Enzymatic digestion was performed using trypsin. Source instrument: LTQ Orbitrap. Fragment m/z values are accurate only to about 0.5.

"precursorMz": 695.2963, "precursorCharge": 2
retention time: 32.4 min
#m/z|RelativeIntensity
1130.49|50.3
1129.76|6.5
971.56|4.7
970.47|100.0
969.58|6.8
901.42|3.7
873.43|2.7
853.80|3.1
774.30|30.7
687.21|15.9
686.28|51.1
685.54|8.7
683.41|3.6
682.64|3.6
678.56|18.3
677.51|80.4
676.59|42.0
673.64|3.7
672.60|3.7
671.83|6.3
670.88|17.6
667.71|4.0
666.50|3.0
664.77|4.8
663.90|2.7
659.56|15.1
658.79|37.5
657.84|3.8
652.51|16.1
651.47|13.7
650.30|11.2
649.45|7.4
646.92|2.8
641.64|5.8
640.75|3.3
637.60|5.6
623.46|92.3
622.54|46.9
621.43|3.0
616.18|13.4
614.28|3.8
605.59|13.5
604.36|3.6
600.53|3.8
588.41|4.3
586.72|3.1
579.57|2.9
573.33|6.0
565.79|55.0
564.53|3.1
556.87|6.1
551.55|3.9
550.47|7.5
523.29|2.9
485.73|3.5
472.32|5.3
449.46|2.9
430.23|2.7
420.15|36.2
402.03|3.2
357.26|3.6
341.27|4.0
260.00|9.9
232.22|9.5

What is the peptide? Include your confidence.
C[Carbamidomethyl]VC[Carbamidomethyl]PVSNTMC[Carbamidomethyl]R[Label:13C(6)] - 99%

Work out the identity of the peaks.
970.47: y8; 565.79: y9 2+; 686.28: prec-H2O 2+; 1130.49: y9; 420.15: b3; 774.30: y6; 616.18: b5; 260.00: b2; 232.22: a2; 573.33: y4; 472.32: y3; 971.56: y8 iso1; 341.27: y2; 901.42: b8-NH3; 485.73: y8 2+; 402.03: b3-H2O; 873.43: y7

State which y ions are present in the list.
y2, y3, y4, y6, y7, y8 and y9.

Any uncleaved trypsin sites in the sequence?
The peptide contains none.

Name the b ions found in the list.
b2, b3 and b5.